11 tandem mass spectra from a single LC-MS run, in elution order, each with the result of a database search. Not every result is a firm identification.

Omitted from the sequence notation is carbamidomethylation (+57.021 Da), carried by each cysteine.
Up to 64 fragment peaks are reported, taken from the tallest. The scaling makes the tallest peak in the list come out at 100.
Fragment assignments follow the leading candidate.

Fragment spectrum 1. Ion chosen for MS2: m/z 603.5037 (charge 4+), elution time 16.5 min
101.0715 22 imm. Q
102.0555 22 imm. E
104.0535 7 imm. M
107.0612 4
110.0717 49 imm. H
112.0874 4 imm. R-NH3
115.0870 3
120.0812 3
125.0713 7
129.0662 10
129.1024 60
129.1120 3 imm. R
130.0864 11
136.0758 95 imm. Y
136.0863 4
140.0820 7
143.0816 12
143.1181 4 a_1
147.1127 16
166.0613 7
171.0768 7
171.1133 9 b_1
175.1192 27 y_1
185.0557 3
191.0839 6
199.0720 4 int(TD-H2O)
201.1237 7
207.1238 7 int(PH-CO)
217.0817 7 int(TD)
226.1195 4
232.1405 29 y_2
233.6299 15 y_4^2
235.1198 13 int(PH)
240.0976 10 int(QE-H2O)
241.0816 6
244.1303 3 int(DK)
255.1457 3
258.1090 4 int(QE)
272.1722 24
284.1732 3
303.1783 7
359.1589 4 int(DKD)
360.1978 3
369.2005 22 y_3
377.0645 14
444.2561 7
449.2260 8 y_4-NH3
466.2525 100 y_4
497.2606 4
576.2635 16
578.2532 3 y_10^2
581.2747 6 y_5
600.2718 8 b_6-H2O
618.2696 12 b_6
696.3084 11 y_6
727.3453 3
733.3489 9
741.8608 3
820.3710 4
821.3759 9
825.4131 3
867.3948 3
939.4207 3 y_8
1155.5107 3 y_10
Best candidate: [+42.0106]-KGSSTDYQESMDTDKDDPHGR (25%)

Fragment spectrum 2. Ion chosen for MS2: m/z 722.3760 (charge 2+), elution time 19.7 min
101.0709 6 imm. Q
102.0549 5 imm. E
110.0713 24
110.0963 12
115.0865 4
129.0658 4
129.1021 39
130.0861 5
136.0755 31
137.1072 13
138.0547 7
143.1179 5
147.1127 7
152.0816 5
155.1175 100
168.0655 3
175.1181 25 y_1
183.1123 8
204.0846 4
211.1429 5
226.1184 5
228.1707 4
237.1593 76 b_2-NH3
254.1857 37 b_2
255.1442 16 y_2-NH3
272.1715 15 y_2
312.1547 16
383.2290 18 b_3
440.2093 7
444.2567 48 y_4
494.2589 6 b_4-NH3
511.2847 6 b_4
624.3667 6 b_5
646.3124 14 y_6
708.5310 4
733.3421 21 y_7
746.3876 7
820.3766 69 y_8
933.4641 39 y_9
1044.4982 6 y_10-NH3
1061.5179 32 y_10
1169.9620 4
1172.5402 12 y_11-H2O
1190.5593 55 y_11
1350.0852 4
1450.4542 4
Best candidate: [+26.0157]-VKEQLSSSDTAPR (75%)

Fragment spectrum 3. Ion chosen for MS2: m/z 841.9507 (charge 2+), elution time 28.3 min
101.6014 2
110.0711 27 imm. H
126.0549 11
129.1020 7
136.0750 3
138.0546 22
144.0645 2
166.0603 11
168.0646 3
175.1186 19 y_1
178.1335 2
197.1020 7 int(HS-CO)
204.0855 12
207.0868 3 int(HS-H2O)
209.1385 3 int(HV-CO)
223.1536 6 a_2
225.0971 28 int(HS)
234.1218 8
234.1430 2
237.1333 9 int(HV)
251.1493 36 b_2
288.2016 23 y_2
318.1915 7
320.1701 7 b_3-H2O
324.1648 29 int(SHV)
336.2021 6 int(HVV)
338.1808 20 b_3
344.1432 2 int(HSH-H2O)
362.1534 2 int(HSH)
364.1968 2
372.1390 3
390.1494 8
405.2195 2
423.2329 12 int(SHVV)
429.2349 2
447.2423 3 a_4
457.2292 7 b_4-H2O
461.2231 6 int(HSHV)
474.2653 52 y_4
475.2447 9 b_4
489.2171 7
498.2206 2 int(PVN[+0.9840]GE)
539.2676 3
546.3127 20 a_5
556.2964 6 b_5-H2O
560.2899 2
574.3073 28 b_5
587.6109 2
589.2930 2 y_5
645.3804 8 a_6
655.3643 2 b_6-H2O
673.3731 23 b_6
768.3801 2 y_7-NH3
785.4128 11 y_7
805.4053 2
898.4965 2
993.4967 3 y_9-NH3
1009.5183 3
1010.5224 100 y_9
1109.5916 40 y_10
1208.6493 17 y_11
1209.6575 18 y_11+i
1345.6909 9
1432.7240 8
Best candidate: LHSHVVPQPVN[+0.9840]GEIR (99%)
Modifications: deamidation on N11 | Chemical formula: C74H119N23O22 | Order not fixed by the main ion series: L1-H2, P7-Q8, P9-V10, G12-E13

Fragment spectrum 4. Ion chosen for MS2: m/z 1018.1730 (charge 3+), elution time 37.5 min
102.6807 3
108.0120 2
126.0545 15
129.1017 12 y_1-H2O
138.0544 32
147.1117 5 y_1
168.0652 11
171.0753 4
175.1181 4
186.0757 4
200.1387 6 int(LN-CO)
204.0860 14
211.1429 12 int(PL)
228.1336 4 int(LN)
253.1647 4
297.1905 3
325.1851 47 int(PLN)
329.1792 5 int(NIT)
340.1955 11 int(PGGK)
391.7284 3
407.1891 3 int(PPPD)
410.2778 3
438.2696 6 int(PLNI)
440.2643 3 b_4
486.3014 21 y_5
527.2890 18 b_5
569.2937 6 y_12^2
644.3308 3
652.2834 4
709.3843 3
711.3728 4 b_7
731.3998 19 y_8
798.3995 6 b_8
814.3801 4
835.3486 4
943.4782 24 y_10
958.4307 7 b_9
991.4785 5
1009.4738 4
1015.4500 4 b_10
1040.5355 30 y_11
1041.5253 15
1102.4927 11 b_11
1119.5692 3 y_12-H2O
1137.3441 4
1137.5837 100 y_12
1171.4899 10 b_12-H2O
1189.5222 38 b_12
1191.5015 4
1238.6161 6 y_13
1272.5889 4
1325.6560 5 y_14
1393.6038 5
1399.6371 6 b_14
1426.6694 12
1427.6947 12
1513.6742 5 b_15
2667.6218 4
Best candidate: [+26.0157]-IRGSSPSSCGSSPLNITSTPPPDASSPGGKK (75%)

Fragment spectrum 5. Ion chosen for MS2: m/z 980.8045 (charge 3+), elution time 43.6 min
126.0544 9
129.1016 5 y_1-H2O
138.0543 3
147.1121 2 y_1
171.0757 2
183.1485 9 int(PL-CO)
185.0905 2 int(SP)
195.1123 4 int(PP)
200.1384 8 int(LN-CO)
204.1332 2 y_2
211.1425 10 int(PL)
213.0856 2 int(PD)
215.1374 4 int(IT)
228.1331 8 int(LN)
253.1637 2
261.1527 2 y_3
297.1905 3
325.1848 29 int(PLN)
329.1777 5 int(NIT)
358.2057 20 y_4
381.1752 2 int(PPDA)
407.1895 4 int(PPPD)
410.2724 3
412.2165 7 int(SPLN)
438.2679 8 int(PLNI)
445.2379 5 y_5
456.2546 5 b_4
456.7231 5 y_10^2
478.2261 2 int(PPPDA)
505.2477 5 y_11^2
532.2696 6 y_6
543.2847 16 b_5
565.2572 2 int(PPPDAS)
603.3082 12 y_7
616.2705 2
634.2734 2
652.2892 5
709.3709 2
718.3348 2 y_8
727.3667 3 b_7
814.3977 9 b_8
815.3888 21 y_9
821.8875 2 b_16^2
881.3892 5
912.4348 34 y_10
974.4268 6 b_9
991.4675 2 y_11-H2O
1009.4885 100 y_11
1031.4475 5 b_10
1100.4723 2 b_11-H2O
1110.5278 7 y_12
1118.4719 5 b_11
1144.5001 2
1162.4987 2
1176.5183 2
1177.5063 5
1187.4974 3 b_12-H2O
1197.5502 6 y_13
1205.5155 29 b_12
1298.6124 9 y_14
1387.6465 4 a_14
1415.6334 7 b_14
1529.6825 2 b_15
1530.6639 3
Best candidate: [+42.0106]-IRGSSPSSCGSSPLNITSTPPPDASSPGGK (80%)

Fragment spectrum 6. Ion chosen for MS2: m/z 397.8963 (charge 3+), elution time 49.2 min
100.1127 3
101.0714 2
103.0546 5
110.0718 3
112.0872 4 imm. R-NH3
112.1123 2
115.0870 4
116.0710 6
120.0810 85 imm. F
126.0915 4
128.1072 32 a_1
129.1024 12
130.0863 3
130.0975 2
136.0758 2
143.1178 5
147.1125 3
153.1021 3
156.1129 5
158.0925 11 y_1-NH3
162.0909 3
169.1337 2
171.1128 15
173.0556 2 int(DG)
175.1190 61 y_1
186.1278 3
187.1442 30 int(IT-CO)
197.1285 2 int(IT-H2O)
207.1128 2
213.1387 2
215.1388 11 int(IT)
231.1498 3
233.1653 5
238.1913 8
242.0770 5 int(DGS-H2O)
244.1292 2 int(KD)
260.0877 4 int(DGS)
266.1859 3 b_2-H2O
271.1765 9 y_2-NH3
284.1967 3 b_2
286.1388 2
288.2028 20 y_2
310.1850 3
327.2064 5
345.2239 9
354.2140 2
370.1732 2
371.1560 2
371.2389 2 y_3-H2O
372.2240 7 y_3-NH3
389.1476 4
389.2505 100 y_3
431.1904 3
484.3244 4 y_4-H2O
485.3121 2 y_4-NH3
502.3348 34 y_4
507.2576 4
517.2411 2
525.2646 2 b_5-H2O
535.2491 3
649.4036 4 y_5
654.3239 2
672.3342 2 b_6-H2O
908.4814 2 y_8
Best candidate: [+42.0106]-IKDGSFITLR (85%)
Modifications: acetylation on the N-terminus | Chemical formula: C54H90N14O16 | Order not fixed by the main ion series: I1-K2, D3-S5

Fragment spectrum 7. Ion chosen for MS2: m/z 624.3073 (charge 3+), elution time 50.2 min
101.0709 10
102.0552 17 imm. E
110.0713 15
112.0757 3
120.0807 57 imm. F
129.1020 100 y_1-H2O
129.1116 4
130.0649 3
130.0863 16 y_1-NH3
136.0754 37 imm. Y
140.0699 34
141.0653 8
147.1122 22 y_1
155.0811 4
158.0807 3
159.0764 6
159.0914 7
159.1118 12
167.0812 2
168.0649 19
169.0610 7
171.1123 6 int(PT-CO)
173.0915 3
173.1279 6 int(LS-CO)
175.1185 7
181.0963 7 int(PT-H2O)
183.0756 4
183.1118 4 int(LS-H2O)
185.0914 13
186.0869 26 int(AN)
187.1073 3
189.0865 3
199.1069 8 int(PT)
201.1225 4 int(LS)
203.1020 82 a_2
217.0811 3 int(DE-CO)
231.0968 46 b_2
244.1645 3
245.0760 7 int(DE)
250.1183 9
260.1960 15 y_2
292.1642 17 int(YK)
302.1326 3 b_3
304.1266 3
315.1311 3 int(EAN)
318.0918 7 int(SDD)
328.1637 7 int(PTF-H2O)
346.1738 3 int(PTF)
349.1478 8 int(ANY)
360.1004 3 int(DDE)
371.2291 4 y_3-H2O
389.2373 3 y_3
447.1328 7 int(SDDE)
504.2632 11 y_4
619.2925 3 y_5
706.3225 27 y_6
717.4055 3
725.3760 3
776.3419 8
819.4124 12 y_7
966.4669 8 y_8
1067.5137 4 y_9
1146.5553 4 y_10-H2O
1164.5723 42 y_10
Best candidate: TEANYKPTFLSDDELK (99%)
Modifications: none | Chemical formula: C83H127N19O30 | Order not fixed by the main ion series: T1-E2, N4-K6

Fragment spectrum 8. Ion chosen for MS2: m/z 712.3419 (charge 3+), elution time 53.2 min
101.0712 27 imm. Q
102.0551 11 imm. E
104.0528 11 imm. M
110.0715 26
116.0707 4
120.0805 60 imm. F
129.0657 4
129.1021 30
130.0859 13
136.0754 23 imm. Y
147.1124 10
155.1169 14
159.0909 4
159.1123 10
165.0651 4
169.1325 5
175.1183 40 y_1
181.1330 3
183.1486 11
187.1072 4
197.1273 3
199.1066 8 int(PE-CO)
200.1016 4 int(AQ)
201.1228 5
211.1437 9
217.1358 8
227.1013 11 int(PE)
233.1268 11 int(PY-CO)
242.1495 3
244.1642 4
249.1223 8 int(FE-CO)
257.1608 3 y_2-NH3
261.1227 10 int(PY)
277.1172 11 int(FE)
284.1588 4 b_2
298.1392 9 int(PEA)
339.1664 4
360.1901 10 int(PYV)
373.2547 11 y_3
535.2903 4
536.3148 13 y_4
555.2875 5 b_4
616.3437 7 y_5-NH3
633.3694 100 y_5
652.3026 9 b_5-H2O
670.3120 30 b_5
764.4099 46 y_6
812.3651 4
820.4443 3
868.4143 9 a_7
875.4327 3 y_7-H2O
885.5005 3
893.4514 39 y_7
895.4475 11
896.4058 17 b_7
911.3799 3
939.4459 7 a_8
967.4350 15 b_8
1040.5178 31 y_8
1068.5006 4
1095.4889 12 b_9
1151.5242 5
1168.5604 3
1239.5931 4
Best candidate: [+26.0157]-EKDRDPEAQFEMPYVVR (40%)

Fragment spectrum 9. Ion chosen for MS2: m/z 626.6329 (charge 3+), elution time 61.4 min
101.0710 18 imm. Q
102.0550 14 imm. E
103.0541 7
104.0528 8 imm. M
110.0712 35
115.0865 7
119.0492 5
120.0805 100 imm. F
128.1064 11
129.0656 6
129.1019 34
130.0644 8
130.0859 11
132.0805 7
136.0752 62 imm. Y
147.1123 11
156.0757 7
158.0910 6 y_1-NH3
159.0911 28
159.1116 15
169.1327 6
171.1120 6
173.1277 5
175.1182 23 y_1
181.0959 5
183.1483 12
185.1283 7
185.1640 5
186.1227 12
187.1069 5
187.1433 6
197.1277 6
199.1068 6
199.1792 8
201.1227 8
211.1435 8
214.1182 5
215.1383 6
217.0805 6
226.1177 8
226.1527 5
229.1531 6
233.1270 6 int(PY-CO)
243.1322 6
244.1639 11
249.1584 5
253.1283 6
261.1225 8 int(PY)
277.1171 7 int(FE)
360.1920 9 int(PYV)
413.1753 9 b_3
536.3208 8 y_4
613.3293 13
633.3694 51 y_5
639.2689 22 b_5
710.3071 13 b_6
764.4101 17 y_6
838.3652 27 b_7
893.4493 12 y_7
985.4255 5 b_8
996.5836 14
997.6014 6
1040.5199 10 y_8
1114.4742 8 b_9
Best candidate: [+26.0157]-DRDPEAQFEMPYVVR (60%)

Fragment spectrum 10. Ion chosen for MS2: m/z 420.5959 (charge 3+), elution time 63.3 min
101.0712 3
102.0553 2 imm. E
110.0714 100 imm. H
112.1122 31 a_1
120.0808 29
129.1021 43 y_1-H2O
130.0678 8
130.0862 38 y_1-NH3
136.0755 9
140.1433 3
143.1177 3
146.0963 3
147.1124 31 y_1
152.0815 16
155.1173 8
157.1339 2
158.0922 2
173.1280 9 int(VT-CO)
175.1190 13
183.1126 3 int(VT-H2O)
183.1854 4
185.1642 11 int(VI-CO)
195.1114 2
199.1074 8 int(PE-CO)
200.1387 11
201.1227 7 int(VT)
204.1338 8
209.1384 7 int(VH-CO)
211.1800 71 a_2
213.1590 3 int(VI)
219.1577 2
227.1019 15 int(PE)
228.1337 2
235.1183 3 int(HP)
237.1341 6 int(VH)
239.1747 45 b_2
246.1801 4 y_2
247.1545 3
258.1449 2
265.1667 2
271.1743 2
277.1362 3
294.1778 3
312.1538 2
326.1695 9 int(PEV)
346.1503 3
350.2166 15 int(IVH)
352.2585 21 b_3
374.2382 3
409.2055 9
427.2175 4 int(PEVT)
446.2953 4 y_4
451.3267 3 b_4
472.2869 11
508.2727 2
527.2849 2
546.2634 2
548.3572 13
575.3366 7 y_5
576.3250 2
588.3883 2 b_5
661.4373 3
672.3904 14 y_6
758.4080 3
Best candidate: [+26.0157]-LVIVHPEVTVK (90%)
Modifications: an acetaldehyde adduct on the N-terminus | Order not fixed by the main ion series: L1-V2, V8-T9

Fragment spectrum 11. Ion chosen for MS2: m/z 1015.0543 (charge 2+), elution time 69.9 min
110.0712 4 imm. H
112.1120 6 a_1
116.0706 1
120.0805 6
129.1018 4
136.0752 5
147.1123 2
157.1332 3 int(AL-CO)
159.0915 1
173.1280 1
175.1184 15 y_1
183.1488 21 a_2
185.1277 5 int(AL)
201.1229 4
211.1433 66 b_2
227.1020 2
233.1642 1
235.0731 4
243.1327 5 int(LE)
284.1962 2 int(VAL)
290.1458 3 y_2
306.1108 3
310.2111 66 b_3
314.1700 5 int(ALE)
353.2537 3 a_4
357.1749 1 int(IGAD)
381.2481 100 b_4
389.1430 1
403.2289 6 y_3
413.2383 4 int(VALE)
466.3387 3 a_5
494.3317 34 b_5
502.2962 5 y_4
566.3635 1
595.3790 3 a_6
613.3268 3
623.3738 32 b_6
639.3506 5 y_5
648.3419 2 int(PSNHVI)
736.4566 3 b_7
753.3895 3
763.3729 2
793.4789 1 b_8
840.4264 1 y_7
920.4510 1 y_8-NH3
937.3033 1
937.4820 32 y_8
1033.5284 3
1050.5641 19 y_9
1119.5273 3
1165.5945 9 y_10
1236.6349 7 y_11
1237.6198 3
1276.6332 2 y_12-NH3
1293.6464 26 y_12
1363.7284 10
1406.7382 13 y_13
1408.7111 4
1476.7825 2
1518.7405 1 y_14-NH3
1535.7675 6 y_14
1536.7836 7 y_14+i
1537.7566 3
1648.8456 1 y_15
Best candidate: [+26.0157]-IAVALEIGADLPSNHVIDR (90%)
Modifications: an acetaldehyde adduct on the N-terminus | Order not fixed by the main ion series: I1-A2, S13-N14

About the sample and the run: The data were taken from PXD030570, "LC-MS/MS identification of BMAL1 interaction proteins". Sampled organism(s): Homo sapiens. The study examines how the circadian clock protein BMAL1 protects primate mesenchymal progenitor cells from aging by stabilizing heterochromatin and silencing LINE1. This dataset identifies BMAL1-interacting proteins by pull-down with BMAL1 as bait compared with a luciferase (Luc) control, followed by LC-MS/MS. The protease used was trypsin. The fragmentation method was HCD, and the measurements were made on Q Exactive.